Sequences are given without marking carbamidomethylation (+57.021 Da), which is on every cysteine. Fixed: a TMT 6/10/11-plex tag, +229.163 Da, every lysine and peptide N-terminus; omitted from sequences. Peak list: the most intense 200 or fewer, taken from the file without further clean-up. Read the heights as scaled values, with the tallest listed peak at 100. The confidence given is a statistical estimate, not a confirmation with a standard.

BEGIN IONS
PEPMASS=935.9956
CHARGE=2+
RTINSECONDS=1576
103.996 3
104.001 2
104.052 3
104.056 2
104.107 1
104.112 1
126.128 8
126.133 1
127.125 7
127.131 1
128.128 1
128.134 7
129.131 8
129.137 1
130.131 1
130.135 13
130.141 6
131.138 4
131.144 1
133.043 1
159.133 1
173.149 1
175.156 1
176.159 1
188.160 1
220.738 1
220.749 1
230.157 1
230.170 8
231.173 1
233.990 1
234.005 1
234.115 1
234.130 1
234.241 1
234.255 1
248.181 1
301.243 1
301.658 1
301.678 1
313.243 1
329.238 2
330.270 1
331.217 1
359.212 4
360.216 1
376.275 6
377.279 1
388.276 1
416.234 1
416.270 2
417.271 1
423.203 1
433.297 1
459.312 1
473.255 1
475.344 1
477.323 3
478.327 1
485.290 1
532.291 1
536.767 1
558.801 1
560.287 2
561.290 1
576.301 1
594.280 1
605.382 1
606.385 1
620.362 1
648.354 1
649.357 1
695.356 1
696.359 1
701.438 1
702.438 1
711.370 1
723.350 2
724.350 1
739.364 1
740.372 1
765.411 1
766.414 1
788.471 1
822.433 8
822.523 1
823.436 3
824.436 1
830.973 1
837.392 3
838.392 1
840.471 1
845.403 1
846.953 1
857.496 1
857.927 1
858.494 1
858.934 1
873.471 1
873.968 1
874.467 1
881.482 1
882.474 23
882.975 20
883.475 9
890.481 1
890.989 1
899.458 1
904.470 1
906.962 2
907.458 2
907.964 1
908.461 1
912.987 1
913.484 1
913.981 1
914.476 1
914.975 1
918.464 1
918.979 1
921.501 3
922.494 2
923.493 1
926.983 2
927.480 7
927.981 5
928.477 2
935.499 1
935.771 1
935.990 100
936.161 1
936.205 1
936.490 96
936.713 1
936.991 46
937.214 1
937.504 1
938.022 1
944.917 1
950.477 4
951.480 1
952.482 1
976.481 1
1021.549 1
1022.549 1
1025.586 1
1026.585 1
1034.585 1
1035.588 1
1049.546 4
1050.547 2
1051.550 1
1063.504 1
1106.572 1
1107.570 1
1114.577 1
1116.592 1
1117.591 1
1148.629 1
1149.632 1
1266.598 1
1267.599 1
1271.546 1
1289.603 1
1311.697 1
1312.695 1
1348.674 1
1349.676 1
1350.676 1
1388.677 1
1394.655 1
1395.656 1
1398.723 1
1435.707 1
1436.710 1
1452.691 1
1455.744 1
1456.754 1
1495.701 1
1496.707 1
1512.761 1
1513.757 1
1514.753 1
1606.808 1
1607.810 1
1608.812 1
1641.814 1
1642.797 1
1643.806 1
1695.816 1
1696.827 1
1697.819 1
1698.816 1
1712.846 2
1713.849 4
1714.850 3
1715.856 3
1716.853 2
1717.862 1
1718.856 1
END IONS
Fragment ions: tag reporter = 126.128 | tag reporter = 126.133 | tag reporter = 127.125 | tag reporter = 127.131 | tag reporter = 128.128 | tag reporter = 128.134 | tag reporter = 129.131 | tag reporter = 129.137 | tag reporter = 130.131 | tag reporter = 130.135 | tag reporter = 130.141 | tag reporter = 131.138 | tag reporter = 131.144 | imm. C(cam) = 133.043 | intact tag = 230.170 | intact tag 13C = 231.173 | a1 = 331.217 | b1 = 359.212 | b1 13C = 360.216 | y1 = 376.275 | y1 13C = 377.279 | b2 = 416.234 | y2-H2O = 459.312 | b3 = 473.255 | y2 = 477.323 | y2 13C = 478.327 | a4 = 532.291 | b4 = 560.287 | b4 13C = 561.290 | y3 = 605.382 | y3 13C = 606.385 | a5 = 695.356 | a5 13C = 696.359 | b5 = 723.350 | b5 13C = 724.350 | y4 = 765.411 | y4 13C = 766.414 | y5 = 822.433 | y5 13C = 823.436 | y5 13C2 = 824.436 | b6 = 837.392 | b6 13C = 838.392 | y6-NH3 = 904.470 | y6 = 921.501 | p-H2O++ = 926.983 | p-NH3++ = 927.480 | p-NH3++ 13C = 927.981 | p-NH3++ 13C2 = 928.477 | p++ = 935.990 | p++ 13C = 936.490 | p++ 13C2 = 936.991 | b7 = 950.477 | b7 13C = 951.480 | b7 13C2 = 952.482 | a8 = 1021.549 | a8 13C = 1022.549 | y7 = 1034.585 | y7 13C = 1035.588 | b8 = 1049.546 | b8 13C = 1050.547 | b8 13C2 = 1051.550 | b9 = 1106.572 | b9 13C = 1107.570 | y8 = 1148.629 | y8 13C = 1149.632 | b10 = 1266.598 | b10 13C = 1267.599 | y9 = 1311.697 | y9 13C = 1312.695 | b11 = 1394.655 | b11 13C = 1395.656 | y10 = 1398.723 | y11 = 1455.744 | y11 13C = 1456.754 | b12 = 1495.701 | b12 13C = 1496.707 | y12 = 1512.761 | y12 13C = 1513.757 | y12 13C2 = 1514.753
Call: EGGSYNLVGCQTK (99%)
Modified residues: only the fixed ones; Calculated monoisotopic mass: 1869.9660 Da; Intensity explained: 75%; Bonds covered: 12 of 12; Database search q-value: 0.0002; Measured neutral mass: 1869.977 Da

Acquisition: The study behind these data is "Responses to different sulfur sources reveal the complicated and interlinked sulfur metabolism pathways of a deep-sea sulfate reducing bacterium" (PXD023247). The sample comes from Oceanidesulfovibrio marinus. The sample: run type: fraction series; strain: CS1; material: cells. Peptides were generated by digestion with trypsin. Instrument: Q Exactive Plus, HCD.